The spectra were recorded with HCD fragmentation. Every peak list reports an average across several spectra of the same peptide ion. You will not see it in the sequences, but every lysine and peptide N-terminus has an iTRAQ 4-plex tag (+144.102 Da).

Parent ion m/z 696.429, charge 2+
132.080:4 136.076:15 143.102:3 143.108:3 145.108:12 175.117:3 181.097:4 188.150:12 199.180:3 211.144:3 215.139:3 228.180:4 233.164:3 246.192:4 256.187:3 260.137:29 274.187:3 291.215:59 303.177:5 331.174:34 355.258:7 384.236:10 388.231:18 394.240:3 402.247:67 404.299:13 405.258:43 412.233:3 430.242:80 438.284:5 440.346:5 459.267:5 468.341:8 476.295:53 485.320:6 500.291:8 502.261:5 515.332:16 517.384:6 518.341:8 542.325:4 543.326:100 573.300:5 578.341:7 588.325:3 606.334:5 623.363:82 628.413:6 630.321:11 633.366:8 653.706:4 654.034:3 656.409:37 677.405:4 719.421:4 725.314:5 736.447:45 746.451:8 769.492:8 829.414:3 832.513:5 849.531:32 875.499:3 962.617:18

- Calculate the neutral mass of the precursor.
  Take the m/z, subtract 1.00728, multiply what remains by 2, and you get 1390.843 Da.

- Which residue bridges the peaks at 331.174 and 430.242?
  Taking the difference yields 99.068, in agreement with valine (V), residue mass 99.068.

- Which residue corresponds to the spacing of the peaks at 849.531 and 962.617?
  The gap is 113.086, which matches leucine or isoleucine (L/I), residue mass 113.084.

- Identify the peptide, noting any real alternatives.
  DAVLLLFANK (confidence 99%)

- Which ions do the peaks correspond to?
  [(543.326, "b4"), (623.363, "y4"), (430.242, "b3"), (402.247, "a3"), (291.215, "y1"), (476.295, "y3"), (736.447, "y5"), (405.258, "y2"), (656.409, "b5"), (331.174, "b2"), (849.531, "y6"), (260.137, "b1"), (962.617, "y7"), (388.231, "y2-NH3"), (515.332, "a4"), (145.108, "intact tag"), (769.492, "b6"), (628.413, "a5"), (303.177, "a2"), (606.334, "y4-NH3"), (459.267, "y3-NH3"), (832.513, "y6-NH3"), (719.421, "y5-NH3"), (412.233, "b3-H2O"), (274.187, "y1-NH3")]

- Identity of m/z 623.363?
  The ion y4 accounts for m/z 623.363: the last 4 residues (FANK), charge 1+.